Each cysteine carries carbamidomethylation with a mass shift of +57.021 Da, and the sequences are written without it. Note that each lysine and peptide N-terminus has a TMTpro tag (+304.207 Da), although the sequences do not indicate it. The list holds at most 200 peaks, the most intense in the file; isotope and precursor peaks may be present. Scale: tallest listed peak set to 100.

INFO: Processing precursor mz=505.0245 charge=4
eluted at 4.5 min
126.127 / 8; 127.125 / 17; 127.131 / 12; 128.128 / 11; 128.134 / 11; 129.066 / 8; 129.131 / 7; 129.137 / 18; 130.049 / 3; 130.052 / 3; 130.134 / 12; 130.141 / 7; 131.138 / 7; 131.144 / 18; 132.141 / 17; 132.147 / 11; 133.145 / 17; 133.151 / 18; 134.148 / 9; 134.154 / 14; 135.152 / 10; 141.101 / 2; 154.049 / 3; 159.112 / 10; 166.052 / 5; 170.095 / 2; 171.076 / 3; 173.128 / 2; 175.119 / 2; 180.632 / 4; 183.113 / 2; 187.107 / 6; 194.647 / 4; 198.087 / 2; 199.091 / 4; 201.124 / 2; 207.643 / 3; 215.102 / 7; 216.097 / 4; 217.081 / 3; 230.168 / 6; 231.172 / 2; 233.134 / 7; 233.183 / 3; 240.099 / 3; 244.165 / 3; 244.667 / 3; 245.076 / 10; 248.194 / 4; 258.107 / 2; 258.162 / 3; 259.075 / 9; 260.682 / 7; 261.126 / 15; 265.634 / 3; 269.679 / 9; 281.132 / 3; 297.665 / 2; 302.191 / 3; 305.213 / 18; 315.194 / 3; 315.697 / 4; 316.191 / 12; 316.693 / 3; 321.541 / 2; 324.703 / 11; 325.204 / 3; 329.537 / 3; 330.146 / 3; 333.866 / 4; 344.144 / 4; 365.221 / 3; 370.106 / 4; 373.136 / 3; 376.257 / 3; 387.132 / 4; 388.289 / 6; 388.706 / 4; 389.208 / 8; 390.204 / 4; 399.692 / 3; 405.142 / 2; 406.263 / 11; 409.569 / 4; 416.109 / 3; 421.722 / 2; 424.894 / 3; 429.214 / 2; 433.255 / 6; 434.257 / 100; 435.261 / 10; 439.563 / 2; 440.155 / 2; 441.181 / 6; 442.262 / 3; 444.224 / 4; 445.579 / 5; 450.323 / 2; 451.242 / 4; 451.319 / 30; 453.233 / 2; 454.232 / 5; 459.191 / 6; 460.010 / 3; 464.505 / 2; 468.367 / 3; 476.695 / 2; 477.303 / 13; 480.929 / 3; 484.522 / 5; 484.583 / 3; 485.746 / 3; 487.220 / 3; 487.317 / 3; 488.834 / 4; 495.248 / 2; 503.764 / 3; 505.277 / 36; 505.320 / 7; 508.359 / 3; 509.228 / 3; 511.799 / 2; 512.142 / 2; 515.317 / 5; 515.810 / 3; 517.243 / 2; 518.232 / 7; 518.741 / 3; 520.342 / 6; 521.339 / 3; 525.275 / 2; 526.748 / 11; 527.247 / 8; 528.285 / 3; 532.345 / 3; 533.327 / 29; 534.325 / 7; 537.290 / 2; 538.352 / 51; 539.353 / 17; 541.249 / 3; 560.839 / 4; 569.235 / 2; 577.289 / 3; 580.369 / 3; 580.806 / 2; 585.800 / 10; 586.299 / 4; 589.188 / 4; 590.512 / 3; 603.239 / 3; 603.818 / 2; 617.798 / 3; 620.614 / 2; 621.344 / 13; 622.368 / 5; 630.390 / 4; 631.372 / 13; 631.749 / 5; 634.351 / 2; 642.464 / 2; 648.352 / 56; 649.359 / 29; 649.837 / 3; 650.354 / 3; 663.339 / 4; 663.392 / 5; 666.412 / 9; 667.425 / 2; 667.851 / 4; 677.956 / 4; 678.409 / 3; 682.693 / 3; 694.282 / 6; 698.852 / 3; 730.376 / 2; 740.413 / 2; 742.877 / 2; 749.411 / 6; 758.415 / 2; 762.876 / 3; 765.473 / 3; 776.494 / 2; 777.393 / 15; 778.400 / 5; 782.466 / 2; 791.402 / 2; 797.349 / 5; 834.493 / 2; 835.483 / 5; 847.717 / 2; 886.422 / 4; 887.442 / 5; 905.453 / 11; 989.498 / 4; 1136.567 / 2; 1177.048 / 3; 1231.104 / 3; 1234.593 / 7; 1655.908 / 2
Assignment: EVDEQM(ox)LSVQSK
P(correct): 99%
Competing matches: n/a
Modifications: oxidation on M6; Elemental formula: C73[13C]14H147N17[15N]4O30S; Cleavages seen: 9 of 11; Organism: Homo sapiens; Order not fixed by the main ion series: M6-S8
What each peak is:
tag reporter	126.127
tag reporter	127.125
tag reporter	127.131
tag reporter	128.128
tag reporter	128.134
tag reporter	129.131
tag reporter	129.137
tag reporter	130.134
tag reporter	130.141
tag reporter	131.138
tag reporter	131.144
tag reporter	132.141
tag reporter	132.147
tag reporter	133.145
tag reporter	133.151
tag reporter	134.148
tag reporter	134.154
tag reporter	135.152
int. SV-CO	159.112
int. LS-CO	173.128
int. LS-H2O	183.113
int. SV	187.107
int. QS-H2O	198.087
int. LS	201.124
int. VD	215.102
int. QS	216.097
int. DE-CO	217.081
int. M(ox)L-CO	233.134
int. EQ-H2O	240.099
int. DE	245.076
int. EQ	258.107
int. M(ox)L	261.126
y2 2+	269.679
intact tag	305.213
y3-H2O 2+	324.703
y3-H2O 2+ isotope	325.204
int. VDE	344.144
int. DEQ	373.136
int. EQM(ox)-H2O	387.132
int. EQM(ox)	405.142
a1	406.263
b1	434.257
b1 isotope	435.261
y1	451.319
b2-H2O	515.317
y2-H2O	520.342
b2	533.327
y2	538.352
y2 isotope	539.353
b3	648.352
b3 isotope	649.359
y3	666.412
y10 2+	742.877
y4	765.473
b4	777.393
b4 isotope	778.400
y5-H2O	834.493
y5-NH3	835.483
b5-H2O	887.442
b5	905.453
b8-H2O	1234.593

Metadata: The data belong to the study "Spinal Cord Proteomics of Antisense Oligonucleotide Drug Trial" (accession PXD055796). Sampled organism(s): Homo sapiens. Experimental condition: run type: fraction series; material: spinal cord tissue; extract: high-pH reversed-phase peptide fraction; fraction: 55. Digestion: trypsin. Precursors were fragmented using HCD; instrument: Orbitrap Astral.